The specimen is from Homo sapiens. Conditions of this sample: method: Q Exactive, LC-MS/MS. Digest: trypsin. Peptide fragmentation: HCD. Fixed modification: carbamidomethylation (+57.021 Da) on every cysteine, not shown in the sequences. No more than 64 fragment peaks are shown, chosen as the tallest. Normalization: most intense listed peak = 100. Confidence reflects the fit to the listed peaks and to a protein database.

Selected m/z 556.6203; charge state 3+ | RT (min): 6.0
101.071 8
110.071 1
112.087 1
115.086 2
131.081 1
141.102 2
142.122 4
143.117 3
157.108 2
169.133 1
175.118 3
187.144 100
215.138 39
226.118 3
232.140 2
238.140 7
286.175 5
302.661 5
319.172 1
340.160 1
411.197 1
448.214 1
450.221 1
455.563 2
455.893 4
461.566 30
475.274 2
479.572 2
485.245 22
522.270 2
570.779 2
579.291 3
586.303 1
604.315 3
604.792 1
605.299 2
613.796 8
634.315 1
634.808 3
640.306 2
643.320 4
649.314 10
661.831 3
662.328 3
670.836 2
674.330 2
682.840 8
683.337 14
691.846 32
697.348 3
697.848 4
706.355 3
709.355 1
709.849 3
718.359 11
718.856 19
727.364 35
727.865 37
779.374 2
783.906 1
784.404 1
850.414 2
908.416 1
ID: TIAPQNAPRDESRGR
Estimated confidence: 0.90
Chemical formula: C67H114N26O24
Theoretical neutral mass: 1666.8499 Da
Precursor mass error: -6.5 ppm
Bonds covered: 10 of 14
Source protein: Bcl-2-associated transcription factor 1 (BCLAF1, Q9NYF8)
Location: 304-318
Precursor neutral mass: 1666.839 Da
Order not shown by the fragments: A7-D10, S12-R13
Interpreted peaks: 101.071 = immonium Q, 112.087 = immonium R-NH3, 157.108 = y1-H2O+, 175.118 = y1+, 187.144 = a2+, 215.138 = b2+, 226.118 = internal PQ, 232.140 = y2+, 238.140 = y4++, 286.175 = b3+, 302.661 = y5++, 340.160 = internal PQN, 411.197 = internal APQN, 461.566 = y12+++, 475.274 = y4+, 485.245 = y13+++, 522.270 = y9++, 570.779 = y10-NH3++, 579.291 = y10++, 586.303 = y5-H2O+, 604.315 = y5+, 634.315 = y11-H2O++, 634.808 = y11-NH3++, 643.320 = y11++, 682.840 = y12-H2O++, 683.337 = y12-NH3++, 691.846 = y12++, 718.359 = y13-H2O++, 727.364 = y13++, 727.865 = y13++ 13C, 783.906 = y14++, 784.404 = y14++ 13C